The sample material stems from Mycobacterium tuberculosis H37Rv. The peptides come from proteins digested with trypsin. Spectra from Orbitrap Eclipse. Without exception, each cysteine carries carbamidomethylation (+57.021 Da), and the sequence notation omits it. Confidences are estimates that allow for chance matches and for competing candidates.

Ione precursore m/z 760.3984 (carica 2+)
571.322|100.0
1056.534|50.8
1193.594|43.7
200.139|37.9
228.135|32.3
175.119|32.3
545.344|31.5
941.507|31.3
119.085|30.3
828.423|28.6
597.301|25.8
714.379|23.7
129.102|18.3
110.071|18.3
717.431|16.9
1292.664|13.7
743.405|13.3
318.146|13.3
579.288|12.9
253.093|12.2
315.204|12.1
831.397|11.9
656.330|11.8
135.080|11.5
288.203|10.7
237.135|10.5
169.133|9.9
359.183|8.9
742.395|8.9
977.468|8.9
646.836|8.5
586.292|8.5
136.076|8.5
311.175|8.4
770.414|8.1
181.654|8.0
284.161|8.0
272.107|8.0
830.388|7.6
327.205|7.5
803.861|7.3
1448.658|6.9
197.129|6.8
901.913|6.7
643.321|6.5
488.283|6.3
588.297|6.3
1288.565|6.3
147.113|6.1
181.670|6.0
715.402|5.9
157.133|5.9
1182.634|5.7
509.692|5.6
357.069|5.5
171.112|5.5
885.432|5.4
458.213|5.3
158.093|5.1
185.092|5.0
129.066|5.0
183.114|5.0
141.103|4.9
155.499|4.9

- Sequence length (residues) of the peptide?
  Its length is 13 residues.

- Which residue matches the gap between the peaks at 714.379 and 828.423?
  With a residue mass of 114.043, asparagine (N) matches the gap of 114.044.

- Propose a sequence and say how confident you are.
  NIVHDINPEAEIR, probability 99%

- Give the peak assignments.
  y9	1056.534
y10	1193.594
a2	200.139
b2	228.135
y1	175.119
y8	941.507
y7	828.423
y10(2+)	597.301
y6	714.379
imm H	110.071
y11	1292.664
b5	579.288
int HD	253.093
y2	288.203
int VH	237.135
y11(2+)	646.836
b3	327.205
y4	488.283
y10-18(2+)	588.297
y1-17	158.093

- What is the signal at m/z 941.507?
  The ion at m/z 941.507 is y8, corresponding to the last 8 residues (INPEAEIR), charge 1+.

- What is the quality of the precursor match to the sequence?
  m/z (calc) = 760.3968; error = +2.1 ppm.

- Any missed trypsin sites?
  Missed sites: 0.

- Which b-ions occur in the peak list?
  b2, b3 and b5.